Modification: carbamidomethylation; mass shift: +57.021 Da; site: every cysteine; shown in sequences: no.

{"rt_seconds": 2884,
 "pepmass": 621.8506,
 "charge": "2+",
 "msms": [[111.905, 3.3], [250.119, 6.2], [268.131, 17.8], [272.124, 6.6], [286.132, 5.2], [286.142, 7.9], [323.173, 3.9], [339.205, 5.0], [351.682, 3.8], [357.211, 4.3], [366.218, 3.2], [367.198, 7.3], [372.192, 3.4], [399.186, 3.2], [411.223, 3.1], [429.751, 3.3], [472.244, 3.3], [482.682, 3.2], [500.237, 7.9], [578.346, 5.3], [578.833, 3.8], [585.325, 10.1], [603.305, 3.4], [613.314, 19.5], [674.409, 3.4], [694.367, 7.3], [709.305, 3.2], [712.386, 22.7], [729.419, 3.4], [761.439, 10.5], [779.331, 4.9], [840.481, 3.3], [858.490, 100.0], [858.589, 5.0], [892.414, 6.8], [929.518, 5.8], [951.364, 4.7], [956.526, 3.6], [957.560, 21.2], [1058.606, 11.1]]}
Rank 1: SPTVPSSVELVK
Assignment confidence: 0.99
Modified residues: none; Error: -0.1 ppm; Explained intensity: 61%; Bonds covered: 5 of 11; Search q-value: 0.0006; Protein: Phospholipase B1, membrane-associated (GSONMT00034547001, A0A060X5K2); Position in protein: 51-62; Measured neutral mass: 1241.687 Da; Order not fixed by the main ion series: S1-P2, S7-K12
Labelled peaks: b3-H2O 268.131, int PSS 272.124, b3 286.142, b4-H2O 367.198, y8 2+ 429.751, int PSSVE 500.237, int PSSVEL 613.314, y6 674.409, y7 761.439, y8-H2O 840.481, y8 858.490, y9 957.560, y10 1058.606

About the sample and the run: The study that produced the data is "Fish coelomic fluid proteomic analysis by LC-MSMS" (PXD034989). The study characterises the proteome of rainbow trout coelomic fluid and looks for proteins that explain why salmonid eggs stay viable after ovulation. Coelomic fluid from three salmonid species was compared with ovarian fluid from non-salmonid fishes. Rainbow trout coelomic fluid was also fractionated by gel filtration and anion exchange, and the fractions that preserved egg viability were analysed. Digest: trypsin. The experiment used timsTOF Pro as its mass spectrometer.